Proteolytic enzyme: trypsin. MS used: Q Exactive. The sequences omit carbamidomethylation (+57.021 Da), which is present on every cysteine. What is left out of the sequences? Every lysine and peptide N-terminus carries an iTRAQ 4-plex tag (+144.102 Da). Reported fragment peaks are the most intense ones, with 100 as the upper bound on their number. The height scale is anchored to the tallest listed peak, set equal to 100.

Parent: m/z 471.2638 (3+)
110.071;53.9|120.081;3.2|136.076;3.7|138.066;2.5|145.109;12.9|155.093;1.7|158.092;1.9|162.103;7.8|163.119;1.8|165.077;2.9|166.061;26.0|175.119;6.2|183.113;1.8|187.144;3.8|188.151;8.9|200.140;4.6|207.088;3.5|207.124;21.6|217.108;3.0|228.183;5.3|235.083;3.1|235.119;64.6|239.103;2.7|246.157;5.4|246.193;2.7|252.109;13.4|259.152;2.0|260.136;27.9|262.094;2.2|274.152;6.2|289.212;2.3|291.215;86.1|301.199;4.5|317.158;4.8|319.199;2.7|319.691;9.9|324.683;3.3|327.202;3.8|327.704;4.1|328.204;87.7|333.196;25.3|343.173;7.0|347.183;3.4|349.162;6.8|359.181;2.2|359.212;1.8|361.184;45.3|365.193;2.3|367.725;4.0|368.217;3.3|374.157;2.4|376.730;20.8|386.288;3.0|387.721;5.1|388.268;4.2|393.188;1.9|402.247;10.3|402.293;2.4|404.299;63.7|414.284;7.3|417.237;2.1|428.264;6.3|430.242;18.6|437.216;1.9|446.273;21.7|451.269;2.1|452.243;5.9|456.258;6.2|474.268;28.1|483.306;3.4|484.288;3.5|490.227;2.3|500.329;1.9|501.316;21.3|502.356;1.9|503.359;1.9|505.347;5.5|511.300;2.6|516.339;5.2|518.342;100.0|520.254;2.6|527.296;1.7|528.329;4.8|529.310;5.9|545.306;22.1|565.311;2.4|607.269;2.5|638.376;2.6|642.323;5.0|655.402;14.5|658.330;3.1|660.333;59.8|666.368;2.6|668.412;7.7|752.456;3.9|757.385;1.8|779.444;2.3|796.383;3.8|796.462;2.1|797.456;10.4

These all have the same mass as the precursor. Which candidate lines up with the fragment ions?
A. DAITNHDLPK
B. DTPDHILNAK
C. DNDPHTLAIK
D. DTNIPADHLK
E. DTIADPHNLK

Candidate E, DTIADPHNLK.

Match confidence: secure
Labelled peaks:
518.342	y3
328.204	y4++
291.215	y1
235.119	internal-PH
404.299	y2
660.333	b5
110.071	immonium H
361.184	b2
474.268	b3
260.136	b1
545.306	b4
446.273	a3
207.124	internal-PH-CO
501.316	y3-NH3
376.730	y5++
655.402	y4
252.109	internal-HN
145.109	tag ion
319.691	y4-NH3++
343.173	b2-H2O
349.162	internal-PHN
456.258	b3-H2O
642.323	b5-H2O
752.456	y5
368.217	y5-NH3++
386.288	y2-H2O
638.376	y4-NH3
365.193	internal-HNL
500.329	y3-H2O
757.385	b6
527.296	b4-H2O